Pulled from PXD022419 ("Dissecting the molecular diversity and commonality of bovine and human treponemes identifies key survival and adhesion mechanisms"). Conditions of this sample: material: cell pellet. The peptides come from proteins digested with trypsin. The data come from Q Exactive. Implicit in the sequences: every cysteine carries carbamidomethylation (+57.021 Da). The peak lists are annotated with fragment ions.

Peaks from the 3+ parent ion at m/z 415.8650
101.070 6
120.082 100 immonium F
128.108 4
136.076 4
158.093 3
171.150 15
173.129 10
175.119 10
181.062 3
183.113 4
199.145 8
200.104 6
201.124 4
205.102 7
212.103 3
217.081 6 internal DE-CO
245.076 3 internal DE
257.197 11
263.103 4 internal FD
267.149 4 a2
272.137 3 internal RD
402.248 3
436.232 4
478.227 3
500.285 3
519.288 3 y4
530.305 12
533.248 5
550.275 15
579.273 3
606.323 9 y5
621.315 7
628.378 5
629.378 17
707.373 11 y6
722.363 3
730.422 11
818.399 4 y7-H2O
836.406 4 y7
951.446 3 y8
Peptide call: FFDETSTRDK (firm, 99%)
Mods: none | Molecular formula: C54H80N14O20 | Calculated monoisotopic mass: 1244.5673 Da | Intensity explained: 45% | Cleavages seen: 5 of 9 | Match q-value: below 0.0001 | Observed mass: 1244.573 Da | Residues the ladder does not order: T7-K10
Probably mixed in: VVAQQTANFNR, 3+, precursor 416.56. Ions: y1 175.119, b2 199.145, y3 436.232, y4 550.275, y5 621.315, y6 722.363